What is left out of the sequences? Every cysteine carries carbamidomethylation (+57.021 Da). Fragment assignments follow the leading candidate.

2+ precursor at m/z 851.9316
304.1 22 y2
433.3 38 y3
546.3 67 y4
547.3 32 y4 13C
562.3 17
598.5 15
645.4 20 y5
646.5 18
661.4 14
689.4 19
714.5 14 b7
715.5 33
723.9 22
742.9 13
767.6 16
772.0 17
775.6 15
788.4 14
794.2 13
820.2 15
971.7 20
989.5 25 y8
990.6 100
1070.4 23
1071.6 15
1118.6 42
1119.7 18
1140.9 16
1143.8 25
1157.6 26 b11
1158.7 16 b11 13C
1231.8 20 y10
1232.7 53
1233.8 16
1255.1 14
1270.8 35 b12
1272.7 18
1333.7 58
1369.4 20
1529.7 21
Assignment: SGLLTNQSQEVLEER
Certainty: good, 90%
Mods: none
Backbone bonds with an ion: 6 of 14
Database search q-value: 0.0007
Protein match: Spermatosis associated 19 (SPATA19, A0A8D0IGJ5)
Position in protein: 84-98
Protein's organism: Sus scrofa
Neutral mass: 1701.849 Da
Residues whose order the peaks leave open: S1-T5, N6-Q7, S8-E10, E14-R15

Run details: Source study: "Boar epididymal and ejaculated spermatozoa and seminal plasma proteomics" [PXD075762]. This one is from Sus scrofa domesticus. The sample: strain: Pietrain; material: epididymal spermatozoa; health: mature fertile; fraction: gel band 16; extract: SDS extraction, SDS-PAGE in-gel tryptic digest. Enzyme: trypsin. The instrument was LTQ Orbitrap Velos, and the fragmentation method was CID. The fragment scans are low resolution (about ±0.5 m/z).